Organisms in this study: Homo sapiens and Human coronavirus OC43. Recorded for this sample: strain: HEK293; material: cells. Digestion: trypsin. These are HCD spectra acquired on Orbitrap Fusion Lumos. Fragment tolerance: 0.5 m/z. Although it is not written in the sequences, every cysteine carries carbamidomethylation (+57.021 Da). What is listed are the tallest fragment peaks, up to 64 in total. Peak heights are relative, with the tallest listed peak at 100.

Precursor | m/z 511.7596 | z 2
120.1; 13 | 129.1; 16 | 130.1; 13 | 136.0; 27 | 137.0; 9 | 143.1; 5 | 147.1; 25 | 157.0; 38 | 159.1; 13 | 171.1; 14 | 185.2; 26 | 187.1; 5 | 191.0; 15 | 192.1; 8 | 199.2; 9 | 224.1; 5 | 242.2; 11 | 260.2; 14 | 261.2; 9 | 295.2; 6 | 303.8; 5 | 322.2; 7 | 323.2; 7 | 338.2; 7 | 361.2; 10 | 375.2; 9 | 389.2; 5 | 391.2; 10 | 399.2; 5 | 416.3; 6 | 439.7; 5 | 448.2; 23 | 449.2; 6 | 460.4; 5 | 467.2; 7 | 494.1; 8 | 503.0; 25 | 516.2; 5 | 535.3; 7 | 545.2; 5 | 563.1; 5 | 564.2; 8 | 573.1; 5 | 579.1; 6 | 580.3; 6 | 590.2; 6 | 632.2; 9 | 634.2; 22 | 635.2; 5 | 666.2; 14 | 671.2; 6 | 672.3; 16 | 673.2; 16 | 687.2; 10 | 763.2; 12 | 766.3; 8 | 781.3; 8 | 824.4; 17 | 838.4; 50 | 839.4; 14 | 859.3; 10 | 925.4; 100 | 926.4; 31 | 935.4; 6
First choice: PSGFWGMIK, 99%
PTMs: none
Formula: C49H71N11O11S
Monoisotopic mass: 1021.5055 Da
Bonds covered: 8 of 8
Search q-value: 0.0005
From protein: Golgi pH regulator A (GPR89A, B7ZAQ6)
Protein positions: 224-232
Organism: Homo sapiens
Order taken from the database: none
Assigned peaks:
mz,ion
120.1,imm F
129.1,y1-H2O
147.1,y1
157.0,a2
159.1,imm W
185.2,b2
224.1,b3-H2O
242.2,y2-H2O or b3
260.2,y2
361.2,a4
389.2,b4
391.2,y3
448.2,y4
449.2,y4 iso1
503.0,p-H2O++
632.2,b6
634.2,y5
635.2,y5 iso1
763.2,b7
781.3,y6
838.4,y7
839.4,y7 iso1
925.4,y8
926.4,y8 iso1